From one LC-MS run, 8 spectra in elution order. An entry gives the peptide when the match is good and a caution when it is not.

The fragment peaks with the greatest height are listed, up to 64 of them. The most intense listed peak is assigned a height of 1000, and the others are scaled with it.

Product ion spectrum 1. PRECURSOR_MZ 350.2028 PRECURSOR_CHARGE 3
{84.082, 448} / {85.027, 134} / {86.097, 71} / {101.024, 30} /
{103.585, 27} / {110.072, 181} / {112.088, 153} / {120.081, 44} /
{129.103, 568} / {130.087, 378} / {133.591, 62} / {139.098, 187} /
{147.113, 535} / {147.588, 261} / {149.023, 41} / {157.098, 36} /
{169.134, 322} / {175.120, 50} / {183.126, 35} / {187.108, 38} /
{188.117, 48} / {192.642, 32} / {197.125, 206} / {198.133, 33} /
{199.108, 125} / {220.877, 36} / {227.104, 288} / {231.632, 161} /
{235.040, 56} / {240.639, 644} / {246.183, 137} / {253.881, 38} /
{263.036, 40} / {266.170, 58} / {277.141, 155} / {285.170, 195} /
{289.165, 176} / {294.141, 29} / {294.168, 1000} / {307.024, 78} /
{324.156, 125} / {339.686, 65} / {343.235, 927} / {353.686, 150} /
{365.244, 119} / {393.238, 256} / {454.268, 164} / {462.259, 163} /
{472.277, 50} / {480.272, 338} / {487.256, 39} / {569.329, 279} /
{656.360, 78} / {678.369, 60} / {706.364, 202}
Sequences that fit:
- RHVSPEPVK, 99%
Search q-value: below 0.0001
Taxon: Mus musculus
Observed mass: 1047.587 Da
Fragment matches: 147.113 y_1+ | 246.183 y_2+ | 343.235 y_3+ | 472.277 y_4+ | 569.329 y_5+ | 285.170 y_5++ | 656.360 y_6+ | 294.168 b_2+ | 147.588 b_2++ | 393.238 b_3+ | 197.125 b_3++ | 480.272 b_4+ | 240.639 b_4++ | 289.165 b_5++ | 706.364 b_6+ | 353.686 b_6++ | 129.103 y_1-H2O+ | 130.087 y_1-NH3+ | 454.268 y_4-H2O+ | 277.141 b_2-NH3+ | 188.117 b_3-H2O++ | 462.259 b_4-H2O+ | 231.632 b_4-H2O++ | 266.170 a_2+ | 365.244 a_3+ | 678.369 a_6+ | 187.108 int VS | 199.108 int PE-CO | 227.104 int PE | 324.156 int PEP | 84.082 K-NH3 immonium | 110.072 H immonium | 112.088 R-NH3 immonium

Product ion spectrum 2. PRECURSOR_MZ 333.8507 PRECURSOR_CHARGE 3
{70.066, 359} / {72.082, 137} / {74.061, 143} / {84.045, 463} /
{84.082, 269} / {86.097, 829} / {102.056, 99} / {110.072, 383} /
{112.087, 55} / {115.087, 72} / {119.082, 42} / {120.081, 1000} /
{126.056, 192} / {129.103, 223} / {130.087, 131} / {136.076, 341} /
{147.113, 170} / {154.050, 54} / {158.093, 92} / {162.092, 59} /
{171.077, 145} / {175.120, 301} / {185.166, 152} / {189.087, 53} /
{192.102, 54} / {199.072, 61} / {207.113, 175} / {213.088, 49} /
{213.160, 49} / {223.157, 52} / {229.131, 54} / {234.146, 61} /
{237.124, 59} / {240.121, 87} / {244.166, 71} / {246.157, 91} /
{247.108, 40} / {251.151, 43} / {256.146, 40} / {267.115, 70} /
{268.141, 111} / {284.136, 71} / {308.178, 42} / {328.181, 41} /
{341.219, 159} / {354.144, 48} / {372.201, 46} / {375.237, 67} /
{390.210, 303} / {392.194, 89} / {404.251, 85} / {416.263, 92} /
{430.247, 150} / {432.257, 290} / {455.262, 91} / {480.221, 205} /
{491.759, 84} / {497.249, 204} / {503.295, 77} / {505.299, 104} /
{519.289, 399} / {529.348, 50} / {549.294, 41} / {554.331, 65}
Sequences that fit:
- QRPDLGSAR, 99%
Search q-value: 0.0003
Taxon: Mus musculus
Observed mass: 998.530 Da
Fragment matches: 175.120 y_1+ | 246.157 y_2+ | 390.210 y_4+ | 503.295 y_5+ | 497.249 b_4+ | 158.093 y_1-NH3+ | 229.131 y_2-NH3+ | 372.201 y_4-H2O+ | 268.141 b_2-NH3+ | 480.221 b_4-NH3+ | 240.121 b_4-H2O++ | 70.066 P immonium | 84.045 Q-NH3 immonium | 86.097 L/I immonium | 112.087 R-NH3 immonium

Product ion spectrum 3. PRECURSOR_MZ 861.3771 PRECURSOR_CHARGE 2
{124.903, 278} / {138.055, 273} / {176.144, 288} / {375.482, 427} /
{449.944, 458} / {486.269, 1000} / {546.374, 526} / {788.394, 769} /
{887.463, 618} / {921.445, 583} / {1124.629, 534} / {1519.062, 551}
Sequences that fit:
- NC(cam)ENSETVSSQPNQK, 60%
Observed mass: 1720.740 Da
Fragment matches: 486.269 y_4+ | 788.394 y_7+ | 887.463 y_8+

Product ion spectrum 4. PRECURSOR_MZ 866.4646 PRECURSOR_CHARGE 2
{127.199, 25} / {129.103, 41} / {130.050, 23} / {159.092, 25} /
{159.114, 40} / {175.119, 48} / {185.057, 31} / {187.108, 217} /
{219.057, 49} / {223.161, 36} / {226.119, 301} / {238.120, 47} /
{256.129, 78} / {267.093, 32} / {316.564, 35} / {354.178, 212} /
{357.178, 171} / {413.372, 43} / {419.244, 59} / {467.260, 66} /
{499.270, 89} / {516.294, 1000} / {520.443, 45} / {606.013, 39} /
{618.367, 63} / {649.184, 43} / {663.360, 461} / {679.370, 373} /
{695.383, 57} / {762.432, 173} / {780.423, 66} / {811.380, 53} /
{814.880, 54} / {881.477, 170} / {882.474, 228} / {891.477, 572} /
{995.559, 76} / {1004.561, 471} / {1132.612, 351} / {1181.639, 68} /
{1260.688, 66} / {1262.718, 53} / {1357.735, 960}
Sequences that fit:
- VSSTPQQIEVFPPFR, 99%
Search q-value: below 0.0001
Taxon: Mus musculus
Observed mass: 1730.915 Da
Fragment matches: 175.119 y_1+ | 419.244 y_3+ | 516.294 y_4+ | 663.360 y_5+ | 762.432 y_6+ | 891.477 y_7+ | 1004.561 y_8+ | 1132.612 y_9+ | 1260.688 y_10+ | 1357.735 y_11+ | 679.370 y_11++ | 187.108 b_2+ | 499.270 y_4-NH3+ | 256.129 b_3-H2O+ | 357.178 b_4-H2O+ | 159.114 a_2+ | 226.119 int PQ | 354.178 int PQQ | 467.260 int PQQI

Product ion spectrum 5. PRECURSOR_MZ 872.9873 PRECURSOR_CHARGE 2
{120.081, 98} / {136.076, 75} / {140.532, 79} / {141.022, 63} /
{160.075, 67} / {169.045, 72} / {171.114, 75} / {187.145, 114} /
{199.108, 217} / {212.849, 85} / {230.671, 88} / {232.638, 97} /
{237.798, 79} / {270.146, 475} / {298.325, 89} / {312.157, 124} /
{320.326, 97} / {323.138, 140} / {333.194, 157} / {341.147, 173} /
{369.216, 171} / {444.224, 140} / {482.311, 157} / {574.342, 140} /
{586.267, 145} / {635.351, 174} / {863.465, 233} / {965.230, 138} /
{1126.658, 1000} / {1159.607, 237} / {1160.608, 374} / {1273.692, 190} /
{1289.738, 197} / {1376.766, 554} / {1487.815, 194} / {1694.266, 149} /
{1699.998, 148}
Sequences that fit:
- TPAVSYPLVTSFPPLR, 90%
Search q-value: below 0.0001
Taxon: Mus musculus
Observed mass: 1743.960 Da
Fragment matches: 482.311 y_4+ | 1126.658 y_10+ | 1289.738 y_11+ | 1376.766 y_12+ | 199.108 b_2+ | 270.146 b_3+ | 369.216 b_4+ | 171.114 a_2+ | 120.081 F immonium | 136.076 Y immonium

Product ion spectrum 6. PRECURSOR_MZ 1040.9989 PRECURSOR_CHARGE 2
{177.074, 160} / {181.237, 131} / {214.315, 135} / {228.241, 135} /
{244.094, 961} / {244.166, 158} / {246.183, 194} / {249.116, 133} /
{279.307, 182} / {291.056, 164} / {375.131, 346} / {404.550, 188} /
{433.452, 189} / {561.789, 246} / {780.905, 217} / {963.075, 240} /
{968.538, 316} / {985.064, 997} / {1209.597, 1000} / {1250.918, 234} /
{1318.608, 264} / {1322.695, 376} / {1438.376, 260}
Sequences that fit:
- DQMQQQLSDYEQLLDVK, 90%
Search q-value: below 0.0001
Taxon: Mus musculus
Observed mass: 2079.983 Da
Fragment matches: 246.183 y_2+ | 561.789 y_9++ | 1209.597 y_10+ | 1322.695 y_11+ | 244.094 b_2+ | 375.131 b_3+ | 780.905 y_13-H2O++

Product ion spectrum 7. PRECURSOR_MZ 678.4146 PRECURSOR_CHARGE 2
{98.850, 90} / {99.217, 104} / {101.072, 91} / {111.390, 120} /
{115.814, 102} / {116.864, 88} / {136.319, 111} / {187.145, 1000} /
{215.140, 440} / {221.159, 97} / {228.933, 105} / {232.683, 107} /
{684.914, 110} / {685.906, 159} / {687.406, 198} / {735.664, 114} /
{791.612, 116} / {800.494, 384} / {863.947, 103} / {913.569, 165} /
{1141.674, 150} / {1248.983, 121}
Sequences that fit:
- TLLDILADGAILK, 90%
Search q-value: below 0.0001
Taxon: Mus musculus
Observed mass: 1354.815 Da
Fragment matches: 687.406 y_7+ | 800.494 y_8+ | 913.569 y_9+ | 1141.674 y_11+ | 215.140 b_2+ | 187.145 a_2+

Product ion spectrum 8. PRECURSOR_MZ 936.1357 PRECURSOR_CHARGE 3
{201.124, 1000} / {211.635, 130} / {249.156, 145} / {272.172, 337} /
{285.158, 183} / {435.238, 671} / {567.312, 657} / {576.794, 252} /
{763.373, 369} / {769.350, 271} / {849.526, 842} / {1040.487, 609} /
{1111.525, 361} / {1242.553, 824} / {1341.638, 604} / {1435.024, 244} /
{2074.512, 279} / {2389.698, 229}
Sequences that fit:
- TVIPWENLEVGQVVMANYNVDYPR, 90%
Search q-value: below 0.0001
Taxon: Mus musculus
Observed mass: 2805.385 Da
Fragment matches: 272.172 y_2+ | 435.238 y_3+ | 763.373 y_6+ | 1040.487 y_8+ | 1111.525 y_9+ | 1242.553 y_10+ | 1341.638 y_11+ | 201.124 b_2+ | 285.158 int VGQ | 769.350 int PWENLE

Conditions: The origin of the sample is Mus musculus. Sample details: strain: EL4; tumor type: T cell lymphoma; extract: membrane-enriched fraction. Protease used: trypsin. Mass spectrometer: Q Exactive. Fragmentation method: HCD.